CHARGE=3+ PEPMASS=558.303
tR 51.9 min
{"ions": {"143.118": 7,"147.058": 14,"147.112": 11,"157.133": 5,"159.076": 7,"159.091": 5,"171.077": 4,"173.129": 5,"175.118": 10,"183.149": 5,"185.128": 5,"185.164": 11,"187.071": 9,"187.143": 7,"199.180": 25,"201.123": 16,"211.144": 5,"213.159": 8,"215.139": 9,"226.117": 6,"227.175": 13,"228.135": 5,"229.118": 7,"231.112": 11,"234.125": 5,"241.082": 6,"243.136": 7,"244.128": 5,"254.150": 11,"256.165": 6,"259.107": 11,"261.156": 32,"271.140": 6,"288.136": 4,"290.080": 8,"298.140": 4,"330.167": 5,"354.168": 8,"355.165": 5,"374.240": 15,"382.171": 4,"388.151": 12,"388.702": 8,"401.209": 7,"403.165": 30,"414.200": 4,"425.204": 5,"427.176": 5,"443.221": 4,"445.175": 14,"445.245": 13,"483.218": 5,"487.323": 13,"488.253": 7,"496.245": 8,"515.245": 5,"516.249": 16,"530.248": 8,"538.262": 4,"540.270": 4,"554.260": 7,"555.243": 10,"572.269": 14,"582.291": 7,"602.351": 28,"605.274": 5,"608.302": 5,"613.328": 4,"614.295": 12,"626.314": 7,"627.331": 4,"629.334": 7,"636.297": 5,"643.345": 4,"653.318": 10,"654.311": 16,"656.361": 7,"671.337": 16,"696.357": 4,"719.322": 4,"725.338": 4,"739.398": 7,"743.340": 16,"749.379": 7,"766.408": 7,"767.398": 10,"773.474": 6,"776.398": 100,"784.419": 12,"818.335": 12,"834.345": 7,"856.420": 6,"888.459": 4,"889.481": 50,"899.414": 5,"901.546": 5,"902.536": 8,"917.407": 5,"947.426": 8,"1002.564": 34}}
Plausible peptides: {"ASLENGVLLC(pam)DLINK": "probable"}
Chemical formula: C72H125N19O24S | Theoretical neutral mass: 1671.8866 Da | Bond coverage: 11 of 14 | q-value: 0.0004 | Stretches of unproven order: A1-S2, L3-N5
Labelled peaks:
- 776.398: y6
- 889.481: y7
- 1002.564: y8
- 261.156: y2
- 403.165: internal-LC(pam)D
- 602.351: y5
- 199.180: internal-LL-28
- 516.249: internal-LLC(pam)D
- 671.337: b7
- 201.123: internal-SL
- 654.311: b7-17
- 374.240: y3
- 572.269: b6
- 227.175: internal-LL
- 445.245: y7(2+)
- 487.323: y4
- 784.419: b8
- 185.164: internal-VL-28
- 254.150: b3-18
- 147.112: y1
- 767.398: b8-17
- 555.243: b6-17
- 215.139: internal-LE-28
- 290.080: internal-C(pam)D
- 213.159: internal-VL
- 388.702: y6(2+)
- 229.118: internal-DL
- 243.136: internal-LE
- 554.260: b6-18
- 159.076: b2
- 766.408: b8-18
- 271.140: internal-NGV
- 173.129: internal-SL-28
- 515.245: b5
- 228.135: internal-IN
- 244.128: y2-17
- 330.167: internal-SLE
- 643.345: a7
- 288.136: internal-LC(pam)
- 414.200: internal-LENG

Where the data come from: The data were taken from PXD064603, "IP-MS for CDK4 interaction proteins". Taxon: Homo sapiens. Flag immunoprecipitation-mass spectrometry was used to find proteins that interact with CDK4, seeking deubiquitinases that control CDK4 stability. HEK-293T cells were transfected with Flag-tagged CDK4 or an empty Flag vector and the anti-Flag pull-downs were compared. Protease used: trypsin. Spectra were recorded on Orbitrap Fusion Lumos using HCD fragmentation.